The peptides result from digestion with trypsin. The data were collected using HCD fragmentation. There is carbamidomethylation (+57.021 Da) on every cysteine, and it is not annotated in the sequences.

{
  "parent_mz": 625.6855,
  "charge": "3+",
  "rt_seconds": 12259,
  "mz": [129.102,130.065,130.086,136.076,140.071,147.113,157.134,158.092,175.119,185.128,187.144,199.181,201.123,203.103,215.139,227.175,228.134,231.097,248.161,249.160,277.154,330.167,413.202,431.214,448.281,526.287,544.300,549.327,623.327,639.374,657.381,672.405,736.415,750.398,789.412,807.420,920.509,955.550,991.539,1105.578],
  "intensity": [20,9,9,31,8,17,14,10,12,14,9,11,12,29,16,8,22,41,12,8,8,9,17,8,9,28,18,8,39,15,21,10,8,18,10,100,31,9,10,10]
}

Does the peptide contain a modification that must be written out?
The answer is no.

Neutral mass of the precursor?
The calculation (m/z − 1.00728) × 3 returns 1874.035 Da.

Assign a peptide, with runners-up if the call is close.
TEVTIIINALGSNTSLTK
Est. probability: 0.99
Other contenders: n/a

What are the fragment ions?
* 129.10 = y1-H2O
* 130.09 = y1-NH3
* 147.11 = y1
* 157.13 = int(AL-CO)
* 185.13 = int(AL)
* 187.14 = int(TI-CO)
* 199.18 = int(II-CO)
* 201.12 = int(VT)
* 203.10 = a2
* 215.14 = int(TI)
* 227.18 = int(II)
* 228.13 = int(IN)
* 231.10 = b2
* 248.16 = y2
* 330.17 = b3
* 413.20 = b4-H2O
* 431.21 = b4
* 448.28 = y4
* 526.29 = b5-H2O
* 544.30 = b5
* 549.33 = y5
* 639.37 = b6-H2O
* 657.38 = b6
* 750.40 = y7
* 789.41 = y8-H2O
* 807.42 = y8
* 920.51 = y9
* 955.55 = b9
* 991.54 = y10
* 1105.58 = y11

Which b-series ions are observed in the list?
b2, b3, b4, b5, b6 and b9.